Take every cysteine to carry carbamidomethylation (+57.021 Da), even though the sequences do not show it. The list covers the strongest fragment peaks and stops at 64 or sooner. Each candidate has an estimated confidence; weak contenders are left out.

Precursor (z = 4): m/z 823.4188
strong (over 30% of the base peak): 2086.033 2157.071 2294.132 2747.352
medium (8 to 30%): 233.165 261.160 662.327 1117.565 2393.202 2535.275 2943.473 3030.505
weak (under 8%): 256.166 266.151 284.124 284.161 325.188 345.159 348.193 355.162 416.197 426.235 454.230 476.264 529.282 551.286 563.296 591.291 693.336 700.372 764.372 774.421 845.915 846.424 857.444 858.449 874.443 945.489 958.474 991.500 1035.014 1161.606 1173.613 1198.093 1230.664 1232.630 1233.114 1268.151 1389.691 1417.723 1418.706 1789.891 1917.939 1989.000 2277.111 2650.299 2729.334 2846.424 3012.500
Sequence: FLSPVPDAAVHAPAQVTAETDRNEAVQPGFR, high
Intensity explained: 84%; Bonds covered: 18 of 30; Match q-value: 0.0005; Protein match: Major Facilitator Superfamily protein (SRIMR7_33435, A0ABY3ZAH0); Protein's organism: Streptomyces rimosus; Measured neutral mass: 3289.646 Da; Order not shown by the fragments: F1-L2, P13-A14, T17-E19, T20-D21, R22-E24, A25-Q27, P28-R31
Fragment ions: 2747.352 y26, 2086.033 y19, 2294.132 y21, 2157.071 y20, 233.165 a2, 3030.505 y29, 261.160 b2, 2535.275 y24, 2943.473 y28, 2393.202 y22, 2846.424 y27, 1173.613 y10, 355.162 int(PDAA), 348.193 b3, 591.291 int(PDAAVH), 454.230 int(PDAAV), 846.424 y15 2+ isotope, 2650.299 y25, 1789.891 y16, 1232.630 y23 2+, 845.915 y15 2+, 1917.939 y17, 284.161 int(SPV), 2729.334 y26-H2O, 284.124 int(PDA), 266.151 int(SPV-H2O), 325.188 int(VQP), 1389.691 y12, 2277.111 y21-NH3, 3012.500 y29-H2O, 476.264 y4, 1268.151 y24 2+, 1035.014 y19-NH3 2+, 774.421 y7, 551.286 int(PVPDAA)

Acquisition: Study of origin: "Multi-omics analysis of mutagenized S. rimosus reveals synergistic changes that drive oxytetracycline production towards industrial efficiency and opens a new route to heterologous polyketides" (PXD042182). The sample under study is from Streptomyces rimosus subsp. rimosus. Experimental condition: material: cells. Peptides were produced with trypsin as the protease. The peptides were measured on Q Exactive HF. Note that fragments of known charge are reported as if singly charged.